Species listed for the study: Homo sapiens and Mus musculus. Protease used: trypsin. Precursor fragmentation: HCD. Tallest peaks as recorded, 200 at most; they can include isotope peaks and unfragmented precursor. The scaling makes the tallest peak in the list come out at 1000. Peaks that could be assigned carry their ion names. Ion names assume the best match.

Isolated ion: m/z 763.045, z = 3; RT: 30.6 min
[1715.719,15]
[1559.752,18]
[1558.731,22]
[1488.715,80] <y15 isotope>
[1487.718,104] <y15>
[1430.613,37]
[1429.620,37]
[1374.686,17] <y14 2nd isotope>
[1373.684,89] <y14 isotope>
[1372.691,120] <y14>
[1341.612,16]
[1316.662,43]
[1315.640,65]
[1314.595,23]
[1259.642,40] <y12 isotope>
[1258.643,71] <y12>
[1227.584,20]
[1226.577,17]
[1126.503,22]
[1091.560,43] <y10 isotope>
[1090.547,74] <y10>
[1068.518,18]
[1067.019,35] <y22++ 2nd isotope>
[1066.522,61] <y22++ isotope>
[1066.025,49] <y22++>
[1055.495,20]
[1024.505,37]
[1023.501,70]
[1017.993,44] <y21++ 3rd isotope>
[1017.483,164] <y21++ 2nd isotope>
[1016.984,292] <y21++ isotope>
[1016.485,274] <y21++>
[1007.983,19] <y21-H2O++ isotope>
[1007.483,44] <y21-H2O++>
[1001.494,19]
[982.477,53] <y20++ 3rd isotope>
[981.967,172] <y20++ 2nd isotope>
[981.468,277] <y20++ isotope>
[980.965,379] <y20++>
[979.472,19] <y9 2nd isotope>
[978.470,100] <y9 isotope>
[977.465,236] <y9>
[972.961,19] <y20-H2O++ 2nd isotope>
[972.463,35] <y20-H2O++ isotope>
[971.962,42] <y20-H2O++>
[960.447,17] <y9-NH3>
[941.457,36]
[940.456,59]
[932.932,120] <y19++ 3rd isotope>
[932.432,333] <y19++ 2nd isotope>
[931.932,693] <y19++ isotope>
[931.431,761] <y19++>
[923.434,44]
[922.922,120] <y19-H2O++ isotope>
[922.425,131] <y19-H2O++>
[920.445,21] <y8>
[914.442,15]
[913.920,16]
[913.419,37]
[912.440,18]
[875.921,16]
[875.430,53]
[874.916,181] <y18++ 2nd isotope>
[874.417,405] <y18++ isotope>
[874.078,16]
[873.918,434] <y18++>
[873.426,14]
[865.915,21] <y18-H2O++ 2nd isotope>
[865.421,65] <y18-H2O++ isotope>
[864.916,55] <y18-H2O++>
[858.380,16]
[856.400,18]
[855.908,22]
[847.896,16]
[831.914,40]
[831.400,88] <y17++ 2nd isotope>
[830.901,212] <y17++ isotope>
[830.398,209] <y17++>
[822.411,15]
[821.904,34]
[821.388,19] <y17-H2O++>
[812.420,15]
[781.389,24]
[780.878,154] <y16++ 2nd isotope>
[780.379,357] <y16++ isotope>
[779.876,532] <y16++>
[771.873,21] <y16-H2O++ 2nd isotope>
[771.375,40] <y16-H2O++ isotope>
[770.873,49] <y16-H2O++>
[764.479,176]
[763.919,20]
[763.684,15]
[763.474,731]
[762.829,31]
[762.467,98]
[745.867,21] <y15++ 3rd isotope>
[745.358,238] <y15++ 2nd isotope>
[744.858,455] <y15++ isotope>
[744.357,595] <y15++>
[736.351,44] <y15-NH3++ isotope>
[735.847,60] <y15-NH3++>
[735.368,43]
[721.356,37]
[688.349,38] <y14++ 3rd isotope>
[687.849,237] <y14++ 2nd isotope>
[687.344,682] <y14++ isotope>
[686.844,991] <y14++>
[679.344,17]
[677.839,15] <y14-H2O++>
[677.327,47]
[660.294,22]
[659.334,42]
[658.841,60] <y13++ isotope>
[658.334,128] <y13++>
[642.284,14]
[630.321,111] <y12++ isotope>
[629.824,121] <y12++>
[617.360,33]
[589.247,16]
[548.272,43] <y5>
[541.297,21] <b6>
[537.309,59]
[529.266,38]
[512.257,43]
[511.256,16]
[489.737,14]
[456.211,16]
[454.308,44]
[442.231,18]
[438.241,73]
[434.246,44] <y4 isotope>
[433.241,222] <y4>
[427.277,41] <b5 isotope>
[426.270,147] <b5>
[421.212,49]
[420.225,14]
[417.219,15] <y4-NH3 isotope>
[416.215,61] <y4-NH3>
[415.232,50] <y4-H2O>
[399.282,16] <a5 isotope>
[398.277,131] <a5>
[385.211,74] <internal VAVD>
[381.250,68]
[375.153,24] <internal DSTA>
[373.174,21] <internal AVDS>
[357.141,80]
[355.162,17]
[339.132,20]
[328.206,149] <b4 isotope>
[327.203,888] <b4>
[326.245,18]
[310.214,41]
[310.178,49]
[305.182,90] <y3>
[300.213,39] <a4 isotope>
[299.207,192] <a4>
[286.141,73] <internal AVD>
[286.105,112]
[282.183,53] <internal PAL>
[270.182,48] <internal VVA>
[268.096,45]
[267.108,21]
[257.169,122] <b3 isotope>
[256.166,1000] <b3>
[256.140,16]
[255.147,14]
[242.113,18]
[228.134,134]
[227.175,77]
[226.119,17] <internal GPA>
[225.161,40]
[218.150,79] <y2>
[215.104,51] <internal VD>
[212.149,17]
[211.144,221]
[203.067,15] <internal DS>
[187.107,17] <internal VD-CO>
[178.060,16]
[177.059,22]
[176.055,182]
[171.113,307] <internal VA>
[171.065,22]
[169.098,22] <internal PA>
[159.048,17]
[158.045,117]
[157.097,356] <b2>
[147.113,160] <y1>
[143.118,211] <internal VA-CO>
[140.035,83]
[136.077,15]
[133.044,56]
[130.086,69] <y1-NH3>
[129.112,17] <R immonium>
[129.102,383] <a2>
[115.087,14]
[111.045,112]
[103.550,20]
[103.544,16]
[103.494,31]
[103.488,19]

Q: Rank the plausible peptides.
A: GVVAVDSTAN(deam)GGPALGSREDQSAK [0.99]

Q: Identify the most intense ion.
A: Peak m/z 256.166 -> b3: the first 3 residues (GVV), charge 1+.

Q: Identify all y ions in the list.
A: y1, y2, y3, y4, y5, y8, y9, y10, y12, y13, y14, y15, y16, y17, y18, y19, y20, y21 and y22.

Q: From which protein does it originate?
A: Amino acid transporter (Slc1a5, Q5U647, Mus musculus), residues 12 to 35.

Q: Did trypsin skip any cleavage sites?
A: Missed sites: 1, after R18.